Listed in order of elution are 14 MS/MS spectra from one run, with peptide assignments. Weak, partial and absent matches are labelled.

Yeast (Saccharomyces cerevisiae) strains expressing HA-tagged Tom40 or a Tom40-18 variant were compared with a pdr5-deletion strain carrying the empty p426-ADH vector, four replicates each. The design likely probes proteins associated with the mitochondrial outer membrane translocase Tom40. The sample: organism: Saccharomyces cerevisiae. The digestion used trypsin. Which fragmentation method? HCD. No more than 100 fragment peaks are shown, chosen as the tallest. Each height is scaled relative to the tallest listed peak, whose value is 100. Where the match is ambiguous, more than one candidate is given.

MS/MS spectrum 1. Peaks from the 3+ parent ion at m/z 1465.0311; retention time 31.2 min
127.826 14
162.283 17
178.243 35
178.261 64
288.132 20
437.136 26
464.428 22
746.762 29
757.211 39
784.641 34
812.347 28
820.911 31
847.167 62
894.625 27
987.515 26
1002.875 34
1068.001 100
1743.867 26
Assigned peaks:
b16	1743.867
b19^2+ +VYE	1068.001
Sequence: HMGLM[+15.9949]LATC[+71.0371]SADGIVRVYEAPDVMNLSQWSLQHEISC[+71.0371]K with an M+2 precursor, 35%; else HM[+15.9949]GLMLATC[+71.0371]SADGIVRVYEAPDVMNLSQWSLQHEISC[+71.0371]K with an M+2 precursor, 20%

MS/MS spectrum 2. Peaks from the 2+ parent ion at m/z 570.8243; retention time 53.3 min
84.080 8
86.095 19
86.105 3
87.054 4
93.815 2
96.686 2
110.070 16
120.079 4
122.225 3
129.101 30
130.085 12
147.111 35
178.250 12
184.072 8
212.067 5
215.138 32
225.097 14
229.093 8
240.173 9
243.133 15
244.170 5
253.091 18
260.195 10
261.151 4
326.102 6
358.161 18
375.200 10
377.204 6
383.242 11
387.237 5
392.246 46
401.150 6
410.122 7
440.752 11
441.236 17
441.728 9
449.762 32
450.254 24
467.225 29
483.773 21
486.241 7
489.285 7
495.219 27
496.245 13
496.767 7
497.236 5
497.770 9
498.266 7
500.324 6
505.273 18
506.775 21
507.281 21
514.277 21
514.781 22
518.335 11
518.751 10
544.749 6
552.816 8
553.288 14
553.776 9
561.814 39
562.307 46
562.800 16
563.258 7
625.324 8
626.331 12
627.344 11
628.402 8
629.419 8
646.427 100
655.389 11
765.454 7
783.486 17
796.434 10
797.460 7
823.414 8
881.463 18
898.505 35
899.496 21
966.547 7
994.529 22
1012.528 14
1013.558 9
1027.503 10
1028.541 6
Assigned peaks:
y1 +K	147.111
y2 +L	260.195
y5 +PK[+14.0157]F	646.427
y6 +H	783.486
y6^2+	392.246
y7 +D	898.505
y7^2+	449.762
y8^2+ +E	514.277
b2 +LE	243.133
b3 +D	358.161
b4 +H	495.219
b7 +PK[+14.0157]F	881.463
b7^2+	441.236
b8 +L	994.529
b8^2+	497.770
y1-H2O	129.101
y1-NH3	130.085
y7-H2O^2+	440.752
y8-H2O^2+	505.273
a2	215.138
a4	467.225
precursor-H2O^2+	561.814
precursor-NH3^2+	562.307
int. DH-CO	225.097
int. DH	253.091
int. PK[+14.0157]F	387.237
int. PK[+14.0157]FL	500.324
K-NH3 immonium	84.080
L/I immonium	86.095
H immonium	110.070
F immonium	120.079
y8^2+ 13C	514.781
Sequence: LEDHPK[+14.0157]FLK, 85%

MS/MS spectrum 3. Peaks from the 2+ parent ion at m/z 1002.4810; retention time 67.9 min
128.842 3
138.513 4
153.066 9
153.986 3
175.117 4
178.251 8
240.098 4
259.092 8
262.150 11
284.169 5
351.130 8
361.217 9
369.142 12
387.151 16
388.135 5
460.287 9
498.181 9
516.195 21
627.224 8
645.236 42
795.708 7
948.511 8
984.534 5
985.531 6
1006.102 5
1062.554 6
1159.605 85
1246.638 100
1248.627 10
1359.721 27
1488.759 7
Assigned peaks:
y1 +R	175.117
y2 +S	262.150
y3 +V	361.217
y4 +V	460.287
y9	948.511
y10 +N	1062.554
y11 +P	1159.605
y12 +S	1246.638
y13 +I	1359.721
y14 +E	1488.759
b4	387.151
b5 +E	516.195
b6 +E	645.236
b2-H2O	153.066
b3-H2O	240.098
b4-H2O	369.142
b5-H2O	498.181
b6-H2O	627.224
int. EE	259.092
int. EEE	388.135
Sequence: [+42.0106]-AGSEEEISPNSTSNVVVSR, 85%

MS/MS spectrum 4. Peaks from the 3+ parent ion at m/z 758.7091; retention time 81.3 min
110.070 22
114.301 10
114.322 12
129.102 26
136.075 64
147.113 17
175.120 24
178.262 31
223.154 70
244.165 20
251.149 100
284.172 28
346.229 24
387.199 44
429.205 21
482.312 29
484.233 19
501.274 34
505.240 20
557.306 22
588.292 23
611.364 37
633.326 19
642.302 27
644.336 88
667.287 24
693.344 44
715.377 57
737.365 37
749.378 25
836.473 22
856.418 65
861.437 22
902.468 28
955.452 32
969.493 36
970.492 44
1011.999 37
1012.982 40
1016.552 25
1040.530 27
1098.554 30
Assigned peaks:
y1 +K	147.113
y2 +P	244.165
y4 +NM[+15.9949]	505.240
y7 +LDK	861.437
y10^2+ +AEN	588.292
y16^2+	955.452
y17^2+ +I	1011.999
b2 +HL	251.149
b6	693.344
b7 +Y	856.418
b8 +L	969.493
b9 +E	1098.554
y1-H2O	129.102
y9-CH4SO	1040.530
b3-H2O	346.229
a2	223.154
H immonium	110.070
Y immonium	136.075
b8 13C	970.492
Sequence: HLIAEEYLEAENLDKNM[+15.9949]PK with an M+1 precursor, 99%

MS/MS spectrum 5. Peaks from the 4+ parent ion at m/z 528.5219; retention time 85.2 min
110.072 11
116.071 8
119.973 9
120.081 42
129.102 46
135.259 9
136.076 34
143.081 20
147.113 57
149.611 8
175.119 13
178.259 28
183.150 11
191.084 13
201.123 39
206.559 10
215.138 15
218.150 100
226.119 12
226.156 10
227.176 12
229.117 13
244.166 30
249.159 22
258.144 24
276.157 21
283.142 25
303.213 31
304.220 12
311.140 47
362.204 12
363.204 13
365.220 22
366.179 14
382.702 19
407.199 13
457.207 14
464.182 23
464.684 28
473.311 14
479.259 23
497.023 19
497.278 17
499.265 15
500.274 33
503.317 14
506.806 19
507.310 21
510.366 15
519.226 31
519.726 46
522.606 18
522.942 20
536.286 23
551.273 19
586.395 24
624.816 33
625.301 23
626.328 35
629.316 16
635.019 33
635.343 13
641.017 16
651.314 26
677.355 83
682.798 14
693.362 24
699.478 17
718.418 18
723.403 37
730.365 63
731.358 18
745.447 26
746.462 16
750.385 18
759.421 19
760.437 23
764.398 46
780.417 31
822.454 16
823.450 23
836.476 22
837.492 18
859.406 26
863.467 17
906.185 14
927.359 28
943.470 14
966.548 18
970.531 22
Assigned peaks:
y1 +K	147.113
y2 +E	276.157
y6	730.365
y7 +E	859.406
y9^2+ +NK	551.273
y10^2+ +F	624.816
b2 +IN[+0.9840]	229.117
b3 +H	366.179
b4 +L	479.259
b5 +G	536.286
b7 +LD	764.398
b7^2+	382.702
b8 +V	863.467
y1-H2O	129.102
y2-H2O	258.144
a2	201.123
H immonium	110.072
F immonium	120.081
Sequence: IN[+0.9840]HLGLDVFNKEPEIDEK, 95%

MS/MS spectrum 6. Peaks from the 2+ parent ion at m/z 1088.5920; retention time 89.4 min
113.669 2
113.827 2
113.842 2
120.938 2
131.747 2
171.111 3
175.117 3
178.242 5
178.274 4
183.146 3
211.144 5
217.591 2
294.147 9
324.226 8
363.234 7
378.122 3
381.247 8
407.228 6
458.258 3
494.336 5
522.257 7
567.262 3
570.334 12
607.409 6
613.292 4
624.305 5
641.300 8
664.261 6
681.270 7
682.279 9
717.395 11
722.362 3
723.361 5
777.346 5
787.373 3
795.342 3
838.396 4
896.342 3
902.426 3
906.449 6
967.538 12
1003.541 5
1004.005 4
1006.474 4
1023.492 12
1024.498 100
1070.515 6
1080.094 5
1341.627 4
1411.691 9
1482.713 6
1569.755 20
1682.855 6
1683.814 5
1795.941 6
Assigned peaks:
y1 +R	175.117
y5	570.334
y6 +F	717.395
y8 +HI	967.538
y12	1411.691
y13 +A	1482.713
y14 +S	1569.755
y15 +I	1682.855
y16 +L	1795.941
y18^2+ +PI	1003.541
b1 +[+42.0106]-K	171.111
b3 +PI	381.247
b4 +L	494.336
b5 +I	607.409
b3-H2O	363.234
precursor-NH3^2+	1080.094
int. PIL	324.226
Sequence: [+42.0106]-KPILISAAEEDHIFPANLR, 70%; else K[+42.0106]PILISAAEEDHIFPANLR, 20%

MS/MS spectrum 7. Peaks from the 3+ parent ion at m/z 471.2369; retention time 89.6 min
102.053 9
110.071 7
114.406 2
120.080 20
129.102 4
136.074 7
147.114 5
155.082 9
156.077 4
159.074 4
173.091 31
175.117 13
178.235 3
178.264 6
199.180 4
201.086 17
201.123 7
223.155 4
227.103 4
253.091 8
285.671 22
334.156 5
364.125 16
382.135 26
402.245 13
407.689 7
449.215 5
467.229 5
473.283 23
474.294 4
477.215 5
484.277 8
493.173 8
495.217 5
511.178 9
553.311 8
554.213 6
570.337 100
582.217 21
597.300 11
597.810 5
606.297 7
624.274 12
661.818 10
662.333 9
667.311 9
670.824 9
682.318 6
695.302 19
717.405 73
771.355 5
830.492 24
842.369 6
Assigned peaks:
y1 +R	175.117
y3 +NL	402.245
y4 +A	473.283
y5 +P	570.337
y5^2+	285.671
y6 +F	717.405
y7 +I	830.492
y8^2+ +H	484.277
y11^2+ +EED	670.824
b2 +AE	201.086
b5 +EDH	582.217
b6 +I	695.302
b7 +F	842.369
y5-NH3	553.311
y10-H2O^2+	597.300
y10-NH3^2+	597.810
y11-H2O^2+	661.818
y11-NH3^2+	662.333
a2	173.091
int. DH	253.091
int. EDH-H2O	364.125
int. EDH	382.135
int. EDHI	495.217
int. EEDH	511.178
E immonium	102.053
H immonium	110.071
F immonium	120.080
Sequence: AEEDHIFPANLR, 99%

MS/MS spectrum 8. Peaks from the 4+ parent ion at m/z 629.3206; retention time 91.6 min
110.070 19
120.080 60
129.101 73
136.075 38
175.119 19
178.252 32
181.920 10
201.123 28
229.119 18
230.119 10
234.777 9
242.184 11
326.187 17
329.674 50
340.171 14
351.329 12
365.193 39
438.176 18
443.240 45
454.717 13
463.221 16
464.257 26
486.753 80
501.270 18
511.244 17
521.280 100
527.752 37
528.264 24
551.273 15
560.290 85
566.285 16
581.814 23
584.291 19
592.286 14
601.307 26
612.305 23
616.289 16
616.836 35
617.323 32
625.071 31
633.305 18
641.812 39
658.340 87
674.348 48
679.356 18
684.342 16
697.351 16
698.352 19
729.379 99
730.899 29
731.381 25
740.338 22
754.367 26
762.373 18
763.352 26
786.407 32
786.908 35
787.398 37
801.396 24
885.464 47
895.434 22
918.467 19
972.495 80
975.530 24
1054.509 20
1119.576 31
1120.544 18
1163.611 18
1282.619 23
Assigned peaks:
y1 +R	175.119
y4 +FAA	464.257
y5 +G	521.280
y6 +H	658.340
y6^2+	329.674
y7 +A	729.379
y7^2+	365.193
y9 +GV	885.464
y9^2+	443.240
y10 +S	972.495
y10^2+	486.753
y11 +F	1119.576
y11^2+	560.290
y12^2+ +L	616.836
y13^2+ +D	674.348
y14^2+ +L	730.899
y15^2+ +Q[-17.0265]	786.407
y17^2+ +TY	918.467
b2 +LK	242.184
b6	679.356
b9 +TYQ[-17.0265]	1054.509
b9^2+	527.752
b10^2+ +L	584.291
b11 +D	1282.619
b11^2+	641.812
b12^2+ +L	698.352
b19^3+	684.342
y11-H2O^2+	551.273
b8-H2O^2+	463.221
b11-NH3^2+	633.305
precursor-NH3^4+	625.071
int. LD-CO	201.123
int. LD	229.119
int. DNHA	438.176
H immonium	110.070
F immonium	120.080
Y immonium	136.075
y15^2+ 13C	786.908
Sequence: LKDNHATYQ[-17.0265]LDLFSGVAHGFAAR, 75%

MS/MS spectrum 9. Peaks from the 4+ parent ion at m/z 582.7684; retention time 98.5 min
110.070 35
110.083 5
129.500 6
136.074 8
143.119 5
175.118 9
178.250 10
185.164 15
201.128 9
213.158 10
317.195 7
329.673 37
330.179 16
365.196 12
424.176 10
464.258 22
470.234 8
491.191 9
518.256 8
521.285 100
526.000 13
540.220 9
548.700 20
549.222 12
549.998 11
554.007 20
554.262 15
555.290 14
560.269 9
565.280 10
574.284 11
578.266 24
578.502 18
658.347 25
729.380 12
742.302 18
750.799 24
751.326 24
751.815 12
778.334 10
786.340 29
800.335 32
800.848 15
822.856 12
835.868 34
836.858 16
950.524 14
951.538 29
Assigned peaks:
y1 +R	175.118
y3 +AA	317.195
y4 +F	464.258
y5 +G	521.285
y6 +H	658.347
y6^2+	329.673
y7 +A	729.380
y7^2+	365.196
b8^2+	491.191
b9^2+ +D	548.700
b13^2+	750.799
b14^2+ +V	800.335
b15^2+ +A	835.868
b13-NH3^2+	742.302
precursor-H2O^4+	578.266
precursor-NH3^4+	578.502
H immonium	110.070
Y immonium	136.074
Sequence: DNHATYQLDLFSGVAHGFAAR with a potassium ion in place of a proton (+37.956 Da) (unlocalised), 40%

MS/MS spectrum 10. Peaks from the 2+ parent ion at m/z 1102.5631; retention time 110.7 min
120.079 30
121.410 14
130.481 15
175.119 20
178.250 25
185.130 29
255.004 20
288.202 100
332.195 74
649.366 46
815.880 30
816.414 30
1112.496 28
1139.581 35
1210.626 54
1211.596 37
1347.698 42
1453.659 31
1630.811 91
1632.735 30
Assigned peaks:
y1 +R	175.119
y2 +I	288.202
y5 +FVD	649.366
y9	1139.581
y10 +A	1210.626
y13 +PWH	1630.811
b2 +AL	185.130
b3 +F	332.195
F immonium	120.079
Sequence: ALFLEPWHADIFDFVDIR, 90%

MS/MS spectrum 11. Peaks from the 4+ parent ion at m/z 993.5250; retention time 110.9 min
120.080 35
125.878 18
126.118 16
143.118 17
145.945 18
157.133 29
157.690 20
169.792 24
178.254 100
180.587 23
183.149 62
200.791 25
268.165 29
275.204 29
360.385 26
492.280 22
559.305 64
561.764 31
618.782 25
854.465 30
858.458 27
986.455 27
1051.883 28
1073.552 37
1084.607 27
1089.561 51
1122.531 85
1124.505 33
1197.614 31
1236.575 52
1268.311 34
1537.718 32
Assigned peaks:
y9	1122.531
y9^2+	561.764
y10 +N	1236.575
y10^2+	618.782
y13 +TSL	1537.718
b3 +VAP	268.165
a2	143.118
Sequence: VAPLPSNNSLHLPLPIDVVLDEVTSLNPQDVQNEHR with an M+1 precursor, 60%

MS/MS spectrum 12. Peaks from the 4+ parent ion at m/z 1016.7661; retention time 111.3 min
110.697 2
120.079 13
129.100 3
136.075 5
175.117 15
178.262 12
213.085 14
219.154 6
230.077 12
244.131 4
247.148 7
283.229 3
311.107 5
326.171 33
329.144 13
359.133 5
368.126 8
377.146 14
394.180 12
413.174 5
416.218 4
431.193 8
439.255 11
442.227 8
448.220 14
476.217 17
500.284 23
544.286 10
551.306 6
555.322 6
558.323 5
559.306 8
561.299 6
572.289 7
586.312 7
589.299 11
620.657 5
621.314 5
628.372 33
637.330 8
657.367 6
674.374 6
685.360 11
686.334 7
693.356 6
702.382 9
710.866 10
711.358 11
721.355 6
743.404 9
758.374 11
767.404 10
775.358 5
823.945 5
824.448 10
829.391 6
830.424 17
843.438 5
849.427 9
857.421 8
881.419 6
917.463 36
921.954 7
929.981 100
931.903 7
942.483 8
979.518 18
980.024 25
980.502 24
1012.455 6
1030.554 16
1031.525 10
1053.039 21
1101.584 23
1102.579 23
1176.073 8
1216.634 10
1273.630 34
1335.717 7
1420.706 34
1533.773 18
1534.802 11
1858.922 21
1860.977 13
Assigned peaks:
y1 +R	175.117
y4 +PID	500.284
y5 +K	628.372
y6 +D	743.404
y7 +S	830.424
y8 +S	917.463
y9 +I	1030.554
y10 +A	1101.584
y10^2+	551.306
y11 +D	1216.634
y12 +G	1273.630
y12^2+	637.330
y13 +F	1420.706
y13^2+	710.866
y14 +L	1533.773
y14^2+	767.404
y15^2+ +I	823.945
y17 +PD	1858.922
y17^2+	929.981
y18^2+ +V	979.518
y19^2+ +F	1053.039
y20^2+ +V	1102.579
b3 +FN[+0.9840]N	377.146
b4 +V	476.217
b5 +L	589.299
b6 +L	702.382
b10^2+	559.306
b12 +FA	1335.717
b16^2+	857.421
b3-H2O	359.133
b6-NH3	685.360
b17-H2O^2+	921.954
a4	448.220
a5	561.299
int. PD	213.085
int. N[+0.9840]N	230.077
int. DK	244.131
int. YM[+15.9949]	311.107
int. PDI	326.171
int. N[+0.9840]NV	329.144
int. GYM[+15.9949]	368.126
int. M[+15.9949]VF	394.180
int. PDIL	439.255
int. N[+0.9840]NVL	442.227
F immonium	120.079
Y immonium	136.075
y15^2+ 13C	824.448
y18^2+ 13C	980.024
Sequence: FN[+0.9840]NVLLTADKFASAGYM[+15.9949]VFVPDILFGDAISSDKPIDR, 50%; else FNN[+0.9840]VLLTADKFASAGYM[+15.9949]VFVPDILFGDAISSDKPIDR, 45%

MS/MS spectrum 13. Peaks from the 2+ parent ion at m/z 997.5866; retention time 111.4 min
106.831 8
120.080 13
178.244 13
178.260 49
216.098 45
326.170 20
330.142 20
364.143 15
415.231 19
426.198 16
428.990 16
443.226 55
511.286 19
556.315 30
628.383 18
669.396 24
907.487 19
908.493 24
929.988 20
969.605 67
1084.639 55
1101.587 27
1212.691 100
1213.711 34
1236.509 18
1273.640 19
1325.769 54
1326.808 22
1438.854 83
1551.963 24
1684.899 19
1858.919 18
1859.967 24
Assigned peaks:
y9	969.605
y10 +N[+0.9840]	1084.639
y11 +Q	1212.691
y12 +I	1325.769
y13 +L	1438.854
y14 +I	1551.963
b2 +NT	216.098
b3 +N	330.142
b4 +L	443.226
b5 +I	556.315
b6 +L	669.396
b4-NH3	426.198
a4	415.231
Sequence: NTNLILIQN[+0.9840]GLGVLELLR, 90%

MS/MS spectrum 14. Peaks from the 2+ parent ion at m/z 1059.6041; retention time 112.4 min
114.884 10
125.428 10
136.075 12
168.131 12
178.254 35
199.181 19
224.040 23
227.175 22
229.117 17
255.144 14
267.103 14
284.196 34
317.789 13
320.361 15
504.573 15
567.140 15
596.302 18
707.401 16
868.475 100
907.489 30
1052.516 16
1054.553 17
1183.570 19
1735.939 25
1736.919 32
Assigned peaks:
y15	1735.939
y15^2+	868.475
b2 +IL	227.175
b3 +G	284.196
a2	199.181
Y immonium	136.075
Sequence: ILGVPPLATYSSLVLWNFK, 60%